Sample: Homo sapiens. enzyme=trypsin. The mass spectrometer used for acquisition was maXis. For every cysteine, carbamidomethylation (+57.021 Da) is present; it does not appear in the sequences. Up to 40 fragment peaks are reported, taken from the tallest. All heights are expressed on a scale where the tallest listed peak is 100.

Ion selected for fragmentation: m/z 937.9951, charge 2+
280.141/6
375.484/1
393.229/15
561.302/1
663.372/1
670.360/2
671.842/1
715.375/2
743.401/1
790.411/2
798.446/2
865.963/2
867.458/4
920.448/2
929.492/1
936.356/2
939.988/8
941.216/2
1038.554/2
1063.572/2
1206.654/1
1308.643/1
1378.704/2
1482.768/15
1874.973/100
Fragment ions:
m/z 670.360: y(6)
m/z 1038.554: y(10)
m/z 1482.768: y(14)
m/z 280.141: b(3) +AAH
m/z 393.229: b(4) +L
m/z 671.842: b(13)^2+
m/z 920.448: b(9)-H2O
m/z 929.492: parent-NH3^2+
m/z 1874.973: parent
Assignment: AAHLPAEFTPAVHASLDK, 80%